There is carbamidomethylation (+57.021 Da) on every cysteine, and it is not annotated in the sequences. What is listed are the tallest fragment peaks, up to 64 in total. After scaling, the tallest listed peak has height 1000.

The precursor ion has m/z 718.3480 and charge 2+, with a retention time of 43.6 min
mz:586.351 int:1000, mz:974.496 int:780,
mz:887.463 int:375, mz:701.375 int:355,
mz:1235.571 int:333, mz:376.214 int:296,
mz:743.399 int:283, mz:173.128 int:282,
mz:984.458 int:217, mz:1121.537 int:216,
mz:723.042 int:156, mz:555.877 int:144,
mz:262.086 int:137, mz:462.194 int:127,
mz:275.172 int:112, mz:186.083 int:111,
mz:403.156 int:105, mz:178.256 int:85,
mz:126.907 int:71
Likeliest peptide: SINM(+15.99)SWDPITQK (secure)
Modified residues: oxidation on M4
Theoretical neutral mass: 1434.6813 Da
Mass error: +0.1 ppm
From protein: Poly(U)-binding-splicing factor hfp (hfp, Q8T6B9)
Precursor neutral mass: 1434.681 Da
Annotation: 586.351 y5, 974.496 y8, 887.463 y7, 701.375 y6, 1235.571 y10, 376.214 y3, 173.128 a2, 1121.537 y9, 262.086 int NM(+15.99), 462.194 b4, 275.172 y2

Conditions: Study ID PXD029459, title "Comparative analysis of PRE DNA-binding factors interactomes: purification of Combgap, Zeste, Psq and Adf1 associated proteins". Species: Drosophila melanogaster. The enzyme used for digestion was trypsin. Mass spectrometer: Orbitrap Fusion Lumos.